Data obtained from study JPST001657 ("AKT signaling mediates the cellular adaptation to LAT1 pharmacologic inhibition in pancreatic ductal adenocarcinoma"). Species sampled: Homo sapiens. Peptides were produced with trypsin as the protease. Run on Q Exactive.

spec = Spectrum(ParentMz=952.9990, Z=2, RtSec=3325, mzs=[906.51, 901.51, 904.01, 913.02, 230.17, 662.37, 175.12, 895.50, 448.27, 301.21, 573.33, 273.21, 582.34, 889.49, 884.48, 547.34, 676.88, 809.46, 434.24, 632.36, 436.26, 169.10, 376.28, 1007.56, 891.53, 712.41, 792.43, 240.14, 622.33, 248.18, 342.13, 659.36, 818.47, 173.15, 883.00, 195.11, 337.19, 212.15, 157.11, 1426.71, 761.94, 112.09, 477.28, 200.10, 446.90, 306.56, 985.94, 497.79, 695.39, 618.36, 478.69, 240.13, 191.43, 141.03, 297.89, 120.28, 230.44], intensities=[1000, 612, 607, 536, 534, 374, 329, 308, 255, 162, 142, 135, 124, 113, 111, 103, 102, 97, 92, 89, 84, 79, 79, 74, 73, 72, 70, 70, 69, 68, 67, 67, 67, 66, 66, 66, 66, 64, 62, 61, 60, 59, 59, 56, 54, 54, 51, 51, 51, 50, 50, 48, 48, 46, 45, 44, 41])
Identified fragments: 175.12 is y1 | 712.41 is y7 | 809.46 is y8 | 906.51 is y9 | 301.21 is b1 | 448.27 is b2 | 547.34 is b3 | 662.37 is b4 | 818.47 is b5 | 157.11 is y1-18 | 695.39 is y7-17 | 792.43 is y8-17 | 889.49 is y9-17 | 573.33 is y11-98^2+ | 901.51 is b6-98 | 632.36 is b10-98^2+ | 273.21 is a1 | 904.01 is precursor-98^2+ | 169.10 is PA internal | 195.11 is PP internal | 200.10 is AQ internal | 240.13 is PAA internal | 337.19 is PPAA internal | 434.24 is PPPAA internal | 436.26 is PPAAV internal | 112.09 is imm R-17 | 230.17 is whole tag
Best candidate: [+229.1629]-AFVDRT[+79.9663]PPPAAVAQR (confidence 0.99)
PTMs: a TMT 6/10/11-plex tag on the N-terminus and phosphorylation on T6; Theoretical neutral mass: 1903.9872 Da; Error: -2.0 ppm; Backbone bonds with an ion: 9 of 14; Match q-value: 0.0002; Protein match: Tight junction-associated protein 1 (TJAP1, Q5JTD0); Species: Homo sapiens